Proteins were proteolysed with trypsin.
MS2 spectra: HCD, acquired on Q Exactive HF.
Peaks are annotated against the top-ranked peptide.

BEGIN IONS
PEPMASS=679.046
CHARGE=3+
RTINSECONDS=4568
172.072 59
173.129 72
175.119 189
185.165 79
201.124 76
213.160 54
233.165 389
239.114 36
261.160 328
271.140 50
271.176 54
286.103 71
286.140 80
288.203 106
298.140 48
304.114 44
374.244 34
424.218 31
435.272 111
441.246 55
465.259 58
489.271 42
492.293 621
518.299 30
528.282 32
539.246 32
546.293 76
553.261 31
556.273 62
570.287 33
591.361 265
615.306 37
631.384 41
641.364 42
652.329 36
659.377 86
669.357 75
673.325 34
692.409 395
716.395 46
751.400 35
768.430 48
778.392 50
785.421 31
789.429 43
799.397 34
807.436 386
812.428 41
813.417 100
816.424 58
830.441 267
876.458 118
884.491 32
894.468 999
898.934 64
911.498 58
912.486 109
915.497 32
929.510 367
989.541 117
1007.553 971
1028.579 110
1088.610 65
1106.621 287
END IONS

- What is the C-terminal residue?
  Arginine, symbol R.

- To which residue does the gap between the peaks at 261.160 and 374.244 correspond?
  The interval measures 113.084 and matches leucine or isoleucine (L/I), residue mass 113.084.

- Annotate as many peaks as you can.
  y1 at 175.119, y2 at 288.203, y3 at 435.272, y4 at 492.293, y5 at 591.361, y6 at 692.409, y7 at 807.436, y8 at 894.468, y9 at 1007.553, y10 at 1106.621, b2 at 261.160, b3 at 374.244, b4 at 489.271, b5 at 546.293, b6 at 659.377, b7 at 716.395, b8 at 830.441, b9 at 929.510, b10 at 1028.579, y2-NH3 at 271.176, y7-H2O at 789.429, y8-H2O at 876.458, y9-H2O at 989.541, y10-H2O at 1088.610, b5-H2O at 528.282, b6-H2O at 641.364, b8-H2O at 812.428, b8-NH3 at 813.417, b9-H2O at 911.498, b9-NH3 at 912.486, a2 at 233.165, a5 at 518.299, a6 at 631.384, int(GN) at 172.072, int(LS-CO) at 173.129, int(VL-CO) at 185.165, int(LS) at 201.124, int(VL) at 213.160, int(GNV) at 271.140, int(SDT-H2O) at 286.103, int(LDG) at 286.140, int(SDT) at 304.114

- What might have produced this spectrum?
  LFLDGLGNVVLSDTVGFIR (0.99)

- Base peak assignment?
  The annotation at m/z 894.468 is y8, which stands for the last 8 residues (SDTVGFIR), charge 1+.

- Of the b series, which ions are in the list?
  b2, b3, b4, b5, b6, b7, b8, b9 and b10.